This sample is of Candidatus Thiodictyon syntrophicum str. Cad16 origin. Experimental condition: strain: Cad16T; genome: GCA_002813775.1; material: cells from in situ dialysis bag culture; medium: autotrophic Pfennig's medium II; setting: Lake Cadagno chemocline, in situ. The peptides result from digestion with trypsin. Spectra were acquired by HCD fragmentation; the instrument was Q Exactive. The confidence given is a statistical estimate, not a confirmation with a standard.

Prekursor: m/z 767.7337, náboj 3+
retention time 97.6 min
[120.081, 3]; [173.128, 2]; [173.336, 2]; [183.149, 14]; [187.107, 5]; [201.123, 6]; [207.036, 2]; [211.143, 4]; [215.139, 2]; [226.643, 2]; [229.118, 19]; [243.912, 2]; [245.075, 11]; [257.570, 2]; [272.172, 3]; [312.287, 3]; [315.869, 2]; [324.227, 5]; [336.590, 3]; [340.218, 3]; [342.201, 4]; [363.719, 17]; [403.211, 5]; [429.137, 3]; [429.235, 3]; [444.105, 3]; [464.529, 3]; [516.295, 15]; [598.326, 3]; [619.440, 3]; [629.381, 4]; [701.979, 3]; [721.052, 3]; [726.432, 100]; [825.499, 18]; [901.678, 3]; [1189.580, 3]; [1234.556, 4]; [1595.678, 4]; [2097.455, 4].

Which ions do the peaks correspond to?
internal PL-CO: 183.149
a2: 201.123
internal PL: 211.143
b2: 229.118
internal DE: 245.075
y2: 272.172
internal PLI: 324.227
b3: 342.201
y6(2+): 363.719
y3: 403.211
b4: 429.235
y4: 516.295
y5: 629.381
y6: 726.432
y7: 825.499
b11: 1234.556

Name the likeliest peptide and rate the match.
1) DLISQNGYEVDEIVPLIMPR - secure

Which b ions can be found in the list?
b2, b3, b4 and b11.